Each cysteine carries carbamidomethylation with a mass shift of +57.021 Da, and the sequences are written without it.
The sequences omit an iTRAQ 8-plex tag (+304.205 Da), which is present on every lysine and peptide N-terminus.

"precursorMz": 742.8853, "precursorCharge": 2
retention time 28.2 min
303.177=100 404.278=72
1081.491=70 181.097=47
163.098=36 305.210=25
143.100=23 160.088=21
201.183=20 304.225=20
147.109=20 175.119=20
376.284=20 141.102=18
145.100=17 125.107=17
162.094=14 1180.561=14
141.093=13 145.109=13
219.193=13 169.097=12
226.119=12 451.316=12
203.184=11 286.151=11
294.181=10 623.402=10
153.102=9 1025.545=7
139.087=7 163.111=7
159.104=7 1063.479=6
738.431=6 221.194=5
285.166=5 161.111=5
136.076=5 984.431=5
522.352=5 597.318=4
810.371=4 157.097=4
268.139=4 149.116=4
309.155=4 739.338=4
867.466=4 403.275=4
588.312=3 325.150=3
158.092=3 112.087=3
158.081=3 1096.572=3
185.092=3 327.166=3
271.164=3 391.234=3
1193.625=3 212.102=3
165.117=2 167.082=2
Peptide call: VPSSASAYDQR
Confidence: 0.99
Cleavages seen: 6 of 10
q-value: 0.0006
Protein match: Tenascin-X (TNXB, P22105)
Neutral mass: 1483.756 Da
Order not fixed by the main ion series: S6-D9
Ion assignments: y1 175.12, y2 303.18, y6 739.34, y7 810.37, y9 984.43, y10 1081.49, b1 404.28, y1-NH3 158.09, y2-H2O 285.17, y2-NH3 286.15, y10-H2O 1063.48, a1 376.28, R-NH3 immonium 112.09, Y immonium 136.08

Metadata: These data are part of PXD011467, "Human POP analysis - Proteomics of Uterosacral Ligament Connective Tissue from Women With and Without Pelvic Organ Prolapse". Sample source (organism): Homo sapiens. Sample details: material: uterosacral ligament connective tissue. Proteins were proteolysed with trypsin. The measurements were made on Q Exactive.